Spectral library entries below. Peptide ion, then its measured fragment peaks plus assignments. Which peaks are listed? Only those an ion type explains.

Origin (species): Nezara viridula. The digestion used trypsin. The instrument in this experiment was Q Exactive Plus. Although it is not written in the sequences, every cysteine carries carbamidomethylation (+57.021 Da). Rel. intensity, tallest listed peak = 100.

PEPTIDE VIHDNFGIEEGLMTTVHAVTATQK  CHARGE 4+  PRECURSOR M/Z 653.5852
241.081 <14.1> "internal EE-18"
259.091 <11.2> "internal EE"
350.219 <7.0> "b(3)"
376.218 <8.8> "y(3)"
383.191 <10.2> "b(7)-18^2"
428.237 <17.2> "y(8)^2"
477.772 <6.8> "y(9)^2"
528.295 <12.9> "y(10)^2"
548.303 <18.0> "y(5)"
578.819 <41.5> "y(11)^2"
635.333 <10.2> "y(12)-18^2"
644.339 <56.8> "y(12)^2"
647.372 <14.3> "y(6)"
700.880 <11.6> "y(13)^2"
718.408 <28.1> "y(7)"
720.391 <7.3> "y(14)-18^2"
726.357 <15.7> "b(6)"
729.391 <45.8> "y(14)^2"
766.351 <12.8> "b(7)-17"
783.377 <100.0> "b(7)"
784.906 <12.0> "y(15)-18^2"
785.393 <16.8> "y(15)-17^2"
793.912 <23.2> "y(15)^2"
849.429 <12.0> "y(16)-18^2"
855.467 <43.7> "y(8)"
858.434 <23.2> "y(16)^2"
868.465 <12.1> "a(8)"
896.461 <43.1> "b(8)"
954.535 <14.3> "y(9)"
1025.503 <19.0> "b(9)"
1055.580 <13.3> "y(10)"
1156.631 <16.1> "y(11)"
1211.570 <15.5> "b(11)"
1287.660 <6.9> "y(12)"
Confidence: very high, 99%

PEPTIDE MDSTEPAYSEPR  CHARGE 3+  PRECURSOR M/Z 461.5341
104.053 <17.5> "imm(M)"
136.076 <100.0> "imm(Y)"
141.102 <9.6> "internal PA-28"
169.097 <11.5> "internal PA"
171.076 <22.3> "internal ST-18"
175.119 <23.0> "y(1)"
189.087 <19.7> "internal ST"
217.082 <20.0> "internal SE"
247.075 <12.9> "b(2)"
255.144 <13.9> "y(2)-17"
272.171 <79.3> "y(2)"
401.214 <9.5> "y(3)"
410.202 <11.2> "y(7)^2"
488.247 <70.1> "y(4)"
546.185 <15.0> "b(5)-18"
564.197 <21.6> "b(5)"
651.309 <76.7> "y(5)"
722.345 <20.2> "y(6)"
819.394 <17.5> "y(7)"
Confidence: very high, 99%